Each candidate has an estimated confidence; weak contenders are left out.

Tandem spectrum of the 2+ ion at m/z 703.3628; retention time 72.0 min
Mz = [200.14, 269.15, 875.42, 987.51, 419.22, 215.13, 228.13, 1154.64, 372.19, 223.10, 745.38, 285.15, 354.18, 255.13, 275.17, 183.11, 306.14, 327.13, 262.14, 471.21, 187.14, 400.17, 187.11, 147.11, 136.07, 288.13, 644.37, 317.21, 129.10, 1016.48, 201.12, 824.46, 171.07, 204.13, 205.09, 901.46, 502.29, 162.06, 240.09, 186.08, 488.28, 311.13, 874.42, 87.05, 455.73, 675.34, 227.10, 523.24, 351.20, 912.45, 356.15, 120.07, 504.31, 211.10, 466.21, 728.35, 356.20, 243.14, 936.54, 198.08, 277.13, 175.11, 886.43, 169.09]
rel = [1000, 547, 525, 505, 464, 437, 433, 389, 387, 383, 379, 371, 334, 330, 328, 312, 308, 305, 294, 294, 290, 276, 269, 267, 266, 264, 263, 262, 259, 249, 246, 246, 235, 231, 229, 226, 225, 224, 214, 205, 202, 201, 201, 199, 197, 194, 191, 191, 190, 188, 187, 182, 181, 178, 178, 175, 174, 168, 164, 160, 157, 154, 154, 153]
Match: FGTLIEAADNVQK
ID confidence: 0.99
Formula: C62H100N16O21
Precursor error: -9.8 ppm
Share of listed intensity explained: 21%
Bond coverage: 8 of 12
Observed mass: 1404.711 Da
Order not fixed by the main ion series: F1-G2, A7-D9, N10-V11
Peak identities: 87.05 [immonium N], 129.10 [y1-H2O], 147.11 [y1], 205.09 [b2], 275.17 [y2], 288.13 [b3-H2O], 306.14 [b3], 419.22 [b4], 488.28 [y4], 728.35 [y7-NH3], 745.38 [y7], 874.42 [y8], 987.51 [y9]

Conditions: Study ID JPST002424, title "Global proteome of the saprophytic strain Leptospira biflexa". The study catalogues the global proteome of the saprophytic spirochete Leptospira biflexa serovar Patoc strain Patoc 1 (Paris). It compares the proteome with that of pathogenic Leptospira interrogans by orthology analysis. The runs are gel sections of SDS-PAGE lanes of L. biflexa protein samples. Sample conditions: organism: Leptospira biflexa; strain: serovar Patoc strain Patoc 1 (Paris); fraction: gel section 4. Digestion protease: trypsin. The mass spectrometer used for acquisition was Q Exactive.